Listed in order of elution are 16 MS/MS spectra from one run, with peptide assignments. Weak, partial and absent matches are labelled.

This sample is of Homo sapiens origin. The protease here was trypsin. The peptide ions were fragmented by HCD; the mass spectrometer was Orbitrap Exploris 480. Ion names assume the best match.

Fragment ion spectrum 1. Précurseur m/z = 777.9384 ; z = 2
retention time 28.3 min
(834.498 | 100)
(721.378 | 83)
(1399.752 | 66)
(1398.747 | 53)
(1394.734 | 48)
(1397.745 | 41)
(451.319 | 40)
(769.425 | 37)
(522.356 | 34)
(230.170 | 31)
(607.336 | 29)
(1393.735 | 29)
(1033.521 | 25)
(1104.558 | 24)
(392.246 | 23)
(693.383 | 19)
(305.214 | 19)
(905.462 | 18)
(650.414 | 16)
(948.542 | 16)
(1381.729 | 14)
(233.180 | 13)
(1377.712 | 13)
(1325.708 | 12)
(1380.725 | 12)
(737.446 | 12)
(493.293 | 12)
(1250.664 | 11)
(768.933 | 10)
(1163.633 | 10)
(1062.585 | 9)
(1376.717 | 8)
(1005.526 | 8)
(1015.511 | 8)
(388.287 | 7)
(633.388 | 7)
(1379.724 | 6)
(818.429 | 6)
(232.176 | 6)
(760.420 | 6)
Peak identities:
451.319: y1+ +K(tmtpro)
522.356: y2+ +A
650.414: y3+ +Q
737.446: y4+ +S
834.498: y5+ +P
948.542: y6+ +N
1062.585: y7+ +N
1163.633: y8+ +T
392.246: b1+ +(tmtpro)-S
493.293: b2+ +T
607.336: b3+ +N
721.378: b4+ +N
818.429: b5+ +P
905.462: b6+ +S
1033.521: b7+ +Q
1104.558: b8+ +A
633.388: y3-NH3+
1015.511: b7-H2O+
693.383: a4+
1005.526: a7+
768.933: prec-H2O++
769.425: prec-NH3++
305.214: intact tag
Shortlist:
1. (tmtpro)-STNNPSQAK(tmtpro)	99%
Mods: a TMTpro tag on the N-terminus and a TMTpro tag on K9
Protein match: Clusterin (CLU, P10909)
Protein's organism: Homo sapiens
Observed mass: 1553.862 Da

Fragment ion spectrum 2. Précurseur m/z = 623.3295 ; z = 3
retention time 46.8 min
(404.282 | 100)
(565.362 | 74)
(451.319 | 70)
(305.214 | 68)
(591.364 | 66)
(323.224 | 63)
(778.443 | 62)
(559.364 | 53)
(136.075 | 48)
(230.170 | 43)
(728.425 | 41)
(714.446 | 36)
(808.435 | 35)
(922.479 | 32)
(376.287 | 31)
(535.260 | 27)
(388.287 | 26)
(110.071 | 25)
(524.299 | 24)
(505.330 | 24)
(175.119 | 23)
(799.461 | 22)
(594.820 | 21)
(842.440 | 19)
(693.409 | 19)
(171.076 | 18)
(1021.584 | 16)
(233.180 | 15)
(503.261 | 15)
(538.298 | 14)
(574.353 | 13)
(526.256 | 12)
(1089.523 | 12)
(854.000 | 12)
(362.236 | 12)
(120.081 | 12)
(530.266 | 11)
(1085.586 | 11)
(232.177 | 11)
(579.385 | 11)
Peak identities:
451.319: y1+ +K(tmtpro)
565.362: y2+ +N
728.425: y3+ +Y
799.461: y4+ +A
404.282: b1+ +(tmtpro)-V
505.330: b2+ +T
693.409: b4+ +ST
808.435: b5+ +N(deam)
922.479: b6+ +N
574.353: b3-H2O+
376.287: a1+
136.075: imm. Y
305.214: intact tag
Shortlist:
1. (tmtpro)-VTSTN(deam)NM(ox)AYNK(tmtpro)	98%
Mods: a TMTpro tag on the N-terminus, deamidation on N5, oxidation on M7 and a TMTpro tag on K11
Protein match: PDZ and LIM domain protein 5 (PDLIM5, Q96HC4)
Protein's organism: Homo sapiens
Observed mass: 1866.967 Da

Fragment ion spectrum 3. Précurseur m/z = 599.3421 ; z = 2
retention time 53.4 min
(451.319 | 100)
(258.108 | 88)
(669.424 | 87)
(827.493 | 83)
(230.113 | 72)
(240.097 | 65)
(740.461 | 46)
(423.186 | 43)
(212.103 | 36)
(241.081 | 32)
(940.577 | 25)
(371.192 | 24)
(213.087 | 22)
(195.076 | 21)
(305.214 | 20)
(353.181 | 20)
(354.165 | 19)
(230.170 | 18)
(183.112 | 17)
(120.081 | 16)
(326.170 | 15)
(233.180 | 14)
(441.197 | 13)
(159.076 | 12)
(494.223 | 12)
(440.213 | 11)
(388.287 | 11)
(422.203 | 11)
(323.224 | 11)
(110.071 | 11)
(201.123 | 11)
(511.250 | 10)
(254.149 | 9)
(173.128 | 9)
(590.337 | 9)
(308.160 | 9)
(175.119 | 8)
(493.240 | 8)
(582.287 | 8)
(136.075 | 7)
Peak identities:
451.319: y1+ +K(tmtpro)
669.424: y3+ +AF
740.461: y4+ +A
827.493: y5+ +S
940.577: y6+ +I
258.108: b2+ +QE
371.192: b3+ +I
240.097: b2-H2O+
241.081: b2-NH3+
353.181: b3-H2O+
354.165: b3-NH3+
440.213: b4-H2O+
441.197: b4-NH3+
511.250: b5-H2O+
582.287: b6-H2O+
230.113: a2+
590.337: prec-H2O++
159.076: int. SA
173.128: int. IS-CO
183.112: int. IS-H2O
201.123: int. IS
120.081: imm. F
305.214: intact tag
Shortlist:
1. QEISAAFK(tmtpro)	99%
Mods: a TMTpro tag on K8
Protein match: Annexin A5 (ANXA5, P08758)
Protein's organism: Homo sapiens
Observed mass: 1196.670 Da

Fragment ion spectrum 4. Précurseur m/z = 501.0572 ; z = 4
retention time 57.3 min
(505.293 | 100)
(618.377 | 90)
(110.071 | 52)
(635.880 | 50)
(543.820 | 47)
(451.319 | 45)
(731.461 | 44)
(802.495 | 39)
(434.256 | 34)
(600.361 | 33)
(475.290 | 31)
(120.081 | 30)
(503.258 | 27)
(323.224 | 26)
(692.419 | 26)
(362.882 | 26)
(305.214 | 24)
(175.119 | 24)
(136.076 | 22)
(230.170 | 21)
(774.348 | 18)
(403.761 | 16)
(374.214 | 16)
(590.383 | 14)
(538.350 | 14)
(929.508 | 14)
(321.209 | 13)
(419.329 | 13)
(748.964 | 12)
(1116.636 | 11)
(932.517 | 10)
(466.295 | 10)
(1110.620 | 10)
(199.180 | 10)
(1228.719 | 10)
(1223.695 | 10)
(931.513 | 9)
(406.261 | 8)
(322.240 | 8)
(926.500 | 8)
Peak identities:
175.119: y1+ +R
374.214: y3+ +AQ
475.290: y5++ +K(tmtpro)E(me)
543.820: y6++ +H
362.882: y6+++
600.361: y7++ +I
635.880: y8++ +A
692.419: y9++ +L
748.964: y10++ +I
434.256: b1+ +(tmtpro)-E
505.293: b2+ +A
618.377: b3+ +I
731.461: b4+ +L
802.495: b5+ +A
406.261: a1+
590.383: a3+
110.071: imm. H
305.214: intact tag
Shortlist:
1. (tmtpro)-EAILAIHK(tmtpro)E(me)AQR	90%
Mods: a TMTpro tag on the N-terminus, a TMTpro tag on K8 and methylation on E9
Protein match: Alpha-actinin-4 (ACTN4, O43707)
Protein's organism: Homo sapiens
Observed mass: 2000.200 Da

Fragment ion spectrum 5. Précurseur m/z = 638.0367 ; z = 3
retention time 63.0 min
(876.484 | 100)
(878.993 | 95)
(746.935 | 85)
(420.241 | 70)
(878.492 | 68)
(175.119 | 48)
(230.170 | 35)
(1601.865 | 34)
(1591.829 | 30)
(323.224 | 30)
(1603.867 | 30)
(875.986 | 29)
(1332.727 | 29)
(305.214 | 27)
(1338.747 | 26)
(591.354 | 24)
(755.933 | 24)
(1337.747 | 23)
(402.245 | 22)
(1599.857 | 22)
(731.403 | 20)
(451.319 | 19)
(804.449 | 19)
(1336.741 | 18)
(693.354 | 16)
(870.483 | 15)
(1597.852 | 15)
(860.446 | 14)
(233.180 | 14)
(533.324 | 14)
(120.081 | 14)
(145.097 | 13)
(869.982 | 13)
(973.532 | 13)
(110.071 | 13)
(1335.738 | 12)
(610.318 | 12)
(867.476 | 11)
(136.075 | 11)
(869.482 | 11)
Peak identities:
175.119: y1+ +R
402.245: y3+ +LN
731.403: y6+ +ISE
860.446: y7+ +E
973.532: y8+ +I
746.935: y10++ +SK(tmtpro)
420.241: b1+ +(tmtpro)-N(deam)
591.354: b5++
755.933: b8++ +ISE
305.214: intact tag
Shortlist:
1. (tmtpro)-N(deam)SK(tmtpro)IEISELNR	99%
Mods: a TMTpro tag on the N-terminus, deamidation on N1 and a TMTpro tag on K3
Protein match: Keratin, type II cytoskeletal 1 (KRT1, P04264)
Protein's organism: Homo sapiens
Observed mass: 1911.088 Da

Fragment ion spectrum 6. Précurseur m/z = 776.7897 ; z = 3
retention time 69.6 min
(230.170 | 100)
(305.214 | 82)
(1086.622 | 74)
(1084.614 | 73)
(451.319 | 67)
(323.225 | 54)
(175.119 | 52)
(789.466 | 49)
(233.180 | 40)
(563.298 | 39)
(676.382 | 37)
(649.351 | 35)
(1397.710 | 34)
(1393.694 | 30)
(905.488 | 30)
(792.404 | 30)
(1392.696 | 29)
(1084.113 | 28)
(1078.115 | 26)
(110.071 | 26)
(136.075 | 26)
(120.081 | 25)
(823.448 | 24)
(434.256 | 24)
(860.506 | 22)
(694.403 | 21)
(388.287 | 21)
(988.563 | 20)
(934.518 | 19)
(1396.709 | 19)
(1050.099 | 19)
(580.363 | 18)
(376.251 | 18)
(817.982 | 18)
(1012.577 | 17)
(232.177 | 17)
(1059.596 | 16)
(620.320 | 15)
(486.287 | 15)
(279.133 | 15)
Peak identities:
451.319: y1+ +K(tmtpro)
580.363: y2+ +E
694.403: y3+ +N
434.256: b1+ +(tmtpro)-E
563.298: b2+ +E
676.382: b3+ +I
789.466: b4+ +L
860.506: b5+ +A
988.563: b6+ +Q
1059.596: b7+ +A
817.982: b9++ +K(tmtpro)E(me)
305.214: intact tag
Shortlist:
1. (tmtpro)-EEILAQAK(tmtpro)E(me)NEK(tmtpro)	85%
2. something unlisted	15%
Mods: a TMTpro tag on the N-terminus, a TMTpro tag on K8, methylation on E9 and a TMTpro tag on K12
Protein match: Myosin-9 (MYH9, P35579)
Protein's organism: Homo sapiens
Observed mass: 2327.347 Da

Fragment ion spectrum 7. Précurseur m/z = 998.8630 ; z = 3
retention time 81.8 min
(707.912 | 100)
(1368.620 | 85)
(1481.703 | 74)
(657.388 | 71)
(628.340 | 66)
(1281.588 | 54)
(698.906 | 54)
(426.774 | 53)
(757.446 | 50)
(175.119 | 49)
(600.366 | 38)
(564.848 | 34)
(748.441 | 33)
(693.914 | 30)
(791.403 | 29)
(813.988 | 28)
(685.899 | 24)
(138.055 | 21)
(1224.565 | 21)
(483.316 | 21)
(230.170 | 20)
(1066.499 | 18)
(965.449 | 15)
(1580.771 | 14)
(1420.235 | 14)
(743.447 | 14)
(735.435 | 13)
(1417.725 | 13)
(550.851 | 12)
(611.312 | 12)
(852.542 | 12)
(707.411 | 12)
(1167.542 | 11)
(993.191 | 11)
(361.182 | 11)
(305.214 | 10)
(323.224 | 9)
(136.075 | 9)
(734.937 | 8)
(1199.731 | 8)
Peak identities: -
Shortlist: unassigned
Observed mass: 2993.567 Da

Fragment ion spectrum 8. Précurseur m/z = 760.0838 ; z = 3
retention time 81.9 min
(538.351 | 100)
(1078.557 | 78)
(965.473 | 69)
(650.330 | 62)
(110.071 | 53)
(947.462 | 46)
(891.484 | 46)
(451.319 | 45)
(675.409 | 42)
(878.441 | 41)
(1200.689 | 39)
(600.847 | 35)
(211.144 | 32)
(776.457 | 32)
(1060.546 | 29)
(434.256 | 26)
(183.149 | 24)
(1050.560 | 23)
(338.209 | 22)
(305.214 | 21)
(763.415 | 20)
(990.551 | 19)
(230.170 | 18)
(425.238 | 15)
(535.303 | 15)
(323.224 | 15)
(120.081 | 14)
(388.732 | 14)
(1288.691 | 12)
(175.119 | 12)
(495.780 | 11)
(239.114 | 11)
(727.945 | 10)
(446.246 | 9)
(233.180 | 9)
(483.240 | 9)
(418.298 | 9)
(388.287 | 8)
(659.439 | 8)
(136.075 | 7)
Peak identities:
451.319: y1+ +K(tmtpro)
538.351: y2+ +S
675.409: y3+ +H
338.209: y3++
776.457: y4+ +T
388.732: y4++
891.484: y5+ +D
446.246: y5++
990.551: y6+ +V
495.780: y6++
1200.689: y8+ +PL
600.847: y8++
434.256: b1+ +(tmtpro)-E
535.303: b2+ +T
650.330: b3+ +N(deam)
763.415: b4+ +L
878.441: b5+ +D
965.473: b6+ +S
1078.557: b7+ +L
1288.691: b9+ +PL
947.462: b6-H2O+
1060.546: b7-H2O+
1050.560: a7+
183.149: int. LP-CO
211.144: int. LP
239.114: int. TH
425.238: int. PLVD
110.071: imm. H
305.214: intact tag
Shortlist:
1. (tmtpro)-ETN(deam)LDSLPLVDTHSK(tmtpro)	99%
Mods: a TMTpro tag on the N-terminus, deamidation on N3 and a TMTpro tag on K15
Protein match: Vimentin (VIM, P08670)
Protein's organism: Homo sapiens
Observed mass: 2277.230 Da

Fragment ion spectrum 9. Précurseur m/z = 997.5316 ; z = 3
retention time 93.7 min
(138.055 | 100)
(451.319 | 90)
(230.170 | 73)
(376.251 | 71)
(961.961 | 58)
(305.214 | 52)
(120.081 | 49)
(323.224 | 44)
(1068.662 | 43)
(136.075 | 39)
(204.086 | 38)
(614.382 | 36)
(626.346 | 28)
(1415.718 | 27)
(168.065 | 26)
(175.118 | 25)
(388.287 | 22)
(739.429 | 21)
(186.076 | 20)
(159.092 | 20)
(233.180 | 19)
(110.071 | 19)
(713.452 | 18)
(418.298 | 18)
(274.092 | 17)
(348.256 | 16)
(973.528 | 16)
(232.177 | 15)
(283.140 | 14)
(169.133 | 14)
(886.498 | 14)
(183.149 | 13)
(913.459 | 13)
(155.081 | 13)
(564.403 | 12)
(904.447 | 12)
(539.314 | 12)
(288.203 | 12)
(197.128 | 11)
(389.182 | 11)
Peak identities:
451.319: y1+ +K(tmtpro)
614.382: y2+ +Y
713.452: y3+ +V
1068.662: y6+ +ELL
376.251: b1+ +(tmtpro)-A
539.314: b2+ +Y
626.346: b3+ +S
739.429: b4+ +L
886.498: b5+ +F
973.528: b6+ +S
904.447: b13++
961.961: b14++ +N(deam)
348.256: a1+
120.081: imm. F
136.075: imm. Y
305.214: intact tag
Shortlist:
1. (tmtpro)-AYSLFSYNTQGRDN(deam)ELLVYK(tmtpro)	95%
Mods: a TMTpro tag on the N-terminus, deamidation on N14 and a TMTpro tag on K20
Protein match: Serum amyloid P-component (APCS, P02743)
Protein's organism: Homo sapiens
Observed mass: 2989.573 Da

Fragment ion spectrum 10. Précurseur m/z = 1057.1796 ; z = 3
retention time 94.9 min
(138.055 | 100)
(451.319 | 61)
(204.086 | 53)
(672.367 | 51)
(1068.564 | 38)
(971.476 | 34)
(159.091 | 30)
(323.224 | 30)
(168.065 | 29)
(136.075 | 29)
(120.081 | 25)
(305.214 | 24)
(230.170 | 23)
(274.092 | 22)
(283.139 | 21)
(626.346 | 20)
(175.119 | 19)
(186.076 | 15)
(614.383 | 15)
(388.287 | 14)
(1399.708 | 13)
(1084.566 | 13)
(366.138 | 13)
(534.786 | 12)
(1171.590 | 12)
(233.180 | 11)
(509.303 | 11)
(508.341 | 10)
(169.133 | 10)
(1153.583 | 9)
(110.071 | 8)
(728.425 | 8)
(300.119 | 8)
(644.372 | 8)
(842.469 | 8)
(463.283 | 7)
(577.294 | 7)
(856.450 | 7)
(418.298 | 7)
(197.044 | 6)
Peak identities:
451.319: y1+ +K(tmtpro)
614.383: y2+ +Y
728.425: y3+ +N
842.469: y4+ +N
1068.564: y6+ +PE
534.786: y6++
509.303: b2+ +(tmtpro)-GF
672.367: b3+ +Y
856.450: b5+ +PS
971.476: b6+ +D
1084.566: b7+ +I
1171.590: b8+ +S
1399.708: b10+ +VE
1153.583: b8-H2O+
644.372: a3+
283.139: int. GQP
300.119: int. PSD
120.081: imm. F
136.075: imm. Y
159.091: imm. W
305.214: intact tag
Shortlist:
1. (tmtpro)-GFYPSDISVEWESN(deam)GQPENNYK(tmtpro)	80%
2. (tmtpro)-GFYPSDISVEWESNGQ(deam)PENNYK(tmtpro)	5%
3. something unlisted	15%
Protein match: Immunoglobulin heavy constant gamma 2 (IGHG2, P01859)
Protein's organism: Homo sapiens
Observed mass: 3168.517 Da

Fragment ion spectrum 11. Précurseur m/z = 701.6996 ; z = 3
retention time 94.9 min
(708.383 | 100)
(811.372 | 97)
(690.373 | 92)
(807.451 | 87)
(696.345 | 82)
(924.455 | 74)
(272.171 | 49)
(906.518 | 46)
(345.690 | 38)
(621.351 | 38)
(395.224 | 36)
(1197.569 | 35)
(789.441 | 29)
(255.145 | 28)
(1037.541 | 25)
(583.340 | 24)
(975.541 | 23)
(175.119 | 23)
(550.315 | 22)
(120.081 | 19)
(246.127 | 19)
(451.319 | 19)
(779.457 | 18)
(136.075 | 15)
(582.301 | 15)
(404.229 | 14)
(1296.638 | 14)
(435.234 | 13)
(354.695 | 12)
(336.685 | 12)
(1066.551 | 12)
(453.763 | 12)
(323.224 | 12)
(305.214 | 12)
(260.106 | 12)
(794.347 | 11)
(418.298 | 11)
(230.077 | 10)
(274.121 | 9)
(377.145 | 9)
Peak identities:
175.119: y1+ +R
272.171: y2+ +P
435.234: y3+ +Y
582.301: y4+ +F
696.345: y5+ +N
811.372: y6+ +N(deam)
924.455: y7+ +L
1037.541: y8+ +L
1197.569: y9+ +C(cam)
1296.638: y10+ +V
550.315: b3+ +(tmtpro)-SGT
621.351: b4+ +A
708.383: b5+ +S
807.451: b6+ +V
906.518: b7+ +V
1066.551: b8+ +C(cam)
255.145: y2-NH3+
794.347: y6-NH3+
690.373: b5-H2O+
789.441: b6-H2O+
779.457: a6+
230.077: int. N(deam)N
246.127: int. C(cam)L-CO
260.106: int. VC(cam)
274.121: int. C(cam)L
377.145: int. N(deam)NF
120.081: imm. F
136.075: imm. Y
305.214: intact tag
Shortlist:
1. (tmtpro)-SGTASVVC(cam)LLN(deam)NFYPR	98%
Mods: a TMTpro tag on the N-terminus, carbamidomethylation on C8 and deamidation on N11
Observed mass: 2102.077 Da

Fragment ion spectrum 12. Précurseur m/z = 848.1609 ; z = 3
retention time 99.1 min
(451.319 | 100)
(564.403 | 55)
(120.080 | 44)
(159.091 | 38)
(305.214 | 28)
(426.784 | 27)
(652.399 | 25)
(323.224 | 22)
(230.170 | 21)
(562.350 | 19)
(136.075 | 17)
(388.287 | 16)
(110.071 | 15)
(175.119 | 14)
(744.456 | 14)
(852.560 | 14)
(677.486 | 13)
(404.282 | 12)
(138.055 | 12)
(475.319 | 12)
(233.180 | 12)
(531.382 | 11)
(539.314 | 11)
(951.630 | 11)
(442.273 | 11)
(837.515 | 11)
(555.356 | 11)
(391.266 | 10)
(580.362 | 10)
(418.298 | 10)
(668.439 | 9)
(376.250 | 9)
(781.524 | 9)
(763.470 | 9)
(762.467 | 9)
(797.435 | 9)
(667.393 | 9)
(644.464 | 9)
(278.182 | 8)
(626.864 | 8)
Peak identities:
451.319: y1+ +K(tmtpro)
564.403: y2+ +L
677.486: y3+ +L
442.273: b1+ +(tmtpro)-H
555.356: b2+ +I
278.182: b2++
668.439: b3+ +L
781.524: b4+ +L
391.266: b4++
852.560: b5+ +A
426.784: b5++
951.630: b6+ +V
626.864: b9++ +AN(deam)D
110.071: imm. H
305.214: intact tag
Shortlist:
1. (tmtpro)-HILLAVAN(deam)DEELNQLLK(tmtpro)	85%
2. something unlisted	15%
Mods: a TMTpro tag on the N-terminus, deamidation on N8 and a TMTpro tag on K17
Observed mass: 2541.461 Da

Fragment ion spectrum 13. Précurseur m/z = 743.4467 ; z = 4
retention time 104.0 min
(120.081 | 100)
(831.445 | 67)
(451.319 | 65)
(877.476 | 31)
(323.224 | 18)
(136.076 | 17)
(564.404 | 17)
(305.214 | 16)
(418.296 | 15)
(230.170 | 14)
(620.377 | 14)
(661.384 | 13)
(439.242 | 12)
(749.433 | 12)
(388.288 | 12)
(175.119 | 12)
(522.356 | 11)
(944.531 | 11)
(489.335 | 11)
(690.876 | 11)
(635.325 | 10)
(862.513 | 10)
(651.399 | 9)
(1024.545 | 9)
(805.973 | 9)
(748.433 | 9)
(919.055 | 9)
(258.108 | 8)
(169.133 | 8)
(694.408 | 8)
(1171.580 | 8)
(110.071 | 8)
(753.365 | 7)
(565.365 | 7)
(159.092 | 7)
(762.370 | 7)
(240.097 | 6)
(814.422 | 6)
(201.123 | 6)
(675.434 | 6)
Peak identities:
451.319: y1+ +K(tmtpro)
564.404: y2+ +L
565.365: b2+ +(tmtpro)-FL
694.408: b3+ +E
749.433: b7++
805.973: b8++ +I
862.513: b9++ +L
919.055: b10++ +L
675.434: y3-NH3+
120.081: imm. F
305.214: intact tag
Shortlist:
1. (tmtpro)-FLEQQN(deam)K(tmtpro)ILLAELEQLK(tmtpro)	55%
2. (tmtpro)-FLEQQ(deam)NK(tmtpro)ILLAELEQLK(tmtpro)	25%
3. (tmtpro)-FLEQ(deam)QNK(tmtpro)ILLAELEQLK(tmtpro)	15%
The doubt is over which residue is modified.
Protein match: Vimentin (VIM, P08670)
Protein's organism: Homo sapiens
Observed mass: 2969.758 Da

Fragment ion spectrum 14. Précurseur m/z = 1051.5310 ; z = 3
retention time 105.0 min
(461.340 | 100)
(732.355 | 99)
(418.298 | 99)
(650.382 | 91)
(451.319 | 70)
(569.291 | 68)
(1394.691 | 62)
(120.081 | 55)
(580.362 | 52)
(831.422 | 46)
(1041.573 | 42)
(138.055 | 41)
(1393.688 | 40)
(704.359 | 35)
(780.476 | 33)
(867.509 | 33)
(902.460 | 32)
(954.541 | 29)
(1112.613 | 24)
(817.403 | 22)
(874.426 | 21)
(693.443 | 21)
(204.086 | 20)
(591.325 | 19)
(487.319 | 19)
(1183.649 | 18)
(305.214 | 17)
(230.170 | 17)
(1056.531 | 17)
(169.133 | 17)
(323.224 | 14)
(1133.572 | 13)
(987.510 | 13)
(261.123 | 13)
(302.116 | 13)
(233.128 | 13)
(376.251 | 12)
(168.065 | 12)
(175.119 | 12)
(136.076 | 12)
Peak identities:
175.119: y1+ +R
591.325: y5+
1133.572: y9+
1393.688: y11+ +PY
376.251: b1+ +(tmtpro)-A
817.403: b4+ +YYN(deam)
874.426: b5+ +G
987.510: b6+ +I
1056.531: b7-H2O+
120.081: imm. F
136.076: imm. Y
305.214: intact tag
1394.691: y11+ isotope
Shortlist:
1. (tmtpro)-AYYN(deam)GISLFNNPVPYWEVQPATFR at M+1	80%
2. something unlisted	20%
Observed mass: 3151.571 Da (M+1 peak)

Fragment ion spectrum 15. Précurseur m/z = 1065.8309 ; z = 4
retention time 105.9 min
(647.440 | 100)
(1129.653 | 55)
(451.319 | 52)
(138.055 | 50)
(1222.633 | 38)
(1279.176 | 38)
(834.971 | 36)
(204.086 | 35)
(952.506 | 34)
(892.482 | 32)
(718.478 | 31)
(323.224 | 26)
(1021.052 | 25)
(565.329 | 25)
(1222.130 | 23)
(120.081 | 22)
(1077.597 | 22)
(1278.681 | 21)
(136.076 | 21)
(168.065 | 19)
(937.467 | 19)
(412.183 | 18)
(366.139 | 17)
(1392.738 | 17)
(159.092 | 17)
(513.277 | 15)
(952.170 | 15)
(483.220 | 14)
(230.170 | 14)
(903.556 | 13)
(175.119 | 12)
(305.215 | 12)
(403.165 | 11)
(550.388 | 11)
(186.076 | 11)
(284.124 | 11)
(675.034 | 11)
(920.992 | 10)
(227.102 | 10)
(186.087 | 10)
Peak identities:
451.319: y1+ +K(tmtpro)
550.388: y2+ +V
647.440: y3+ +P
718.478: y4+ +A
903.556: y6+ +GQ
1129.653: y8+ +PE
565.329: y8++
937.467: b5+
834.971: b8++ +WLK(tmtpro)
892.482: b9++ +D
920.992: b10++ +G
1021.052: b12++ +TV
1077.597: b13++ +L
1222.130: b15++ +C(cam)E
1278.681: b16++ +L
186.087: int. NA
227.102: int. PE
284.124: int. PEG
403.165: int. LC(cam)E
412.183: int. PEGQ
483.220: int. PEGQA
120.081: imm. F
136.076: imm. Y
159.092: imm. W
305.215: intact tag
1222.633: b15++ isotope
1279.176: b16++ isotope
Shortlist:
1. (tmtpro)-ENFQNWLK(tmtpro)DGTVLC(cam)ELINALYPEGQAPVK(tmtpro) at M+1	95%
Mods: a TMTpro tag on the N-terminus, a TMTpro tag on K8, carbamidomethylation on C14 and a TMTpro tag on K29
Protein match: Transgelin-2 (TAGLN2, P37802)
Protein's organism: Homo sapiens
Observed mass: 4259.294 Da (M+1 peak)

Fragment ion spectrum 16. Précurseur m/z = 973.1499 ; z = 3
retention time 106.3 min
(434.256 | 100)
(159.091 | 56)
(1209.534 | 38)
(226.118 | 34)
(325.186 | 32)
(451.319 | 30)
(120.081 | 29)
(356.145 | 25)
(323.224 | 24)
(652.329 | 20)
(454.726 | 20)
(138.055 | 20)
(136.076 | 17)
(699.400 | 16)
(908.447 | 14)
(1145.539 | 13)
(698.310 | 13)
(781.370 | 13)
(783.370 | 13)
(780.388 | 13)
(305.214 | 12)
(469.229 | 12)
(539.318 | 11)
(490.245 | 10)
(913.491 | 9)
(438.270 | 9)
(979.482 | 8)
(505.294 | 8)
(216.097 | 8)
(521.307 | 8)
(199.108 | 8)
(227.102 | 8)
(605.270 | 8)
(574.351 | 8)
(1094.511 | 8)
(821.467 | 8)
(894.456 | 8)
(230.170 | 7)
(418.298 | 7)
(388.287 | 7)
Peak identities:
434.256: b1+ +(tmtpro)-E
505.294: b2+ +A
652.329: b3+ +M(ox)
780.388: b4+ +Q
908.447: b5+ +Q
979.482: b6+ +A
1094.511: b7+ +D
1209.534: b8+ +D
1145.539: b8-CH4SO+
325.186: int. PQV
356.145: int. PEE
438.270: int. IPQV
469.229: int. PEEI
539.318: int. PQVIT
159.091: imm. W
305.214: intact tag
Shortlist:
1. (tmtpro)-EAM(ox)QQADDWLGIPQVITPEEIVD	90%
Mods: a TMTpro tag on the N-terminus and oxidation on M3
Protein match: Filamin-A (FLNA, P21333)
Protein's organism: Homo sapiens
Observed mass: 2916.428 Da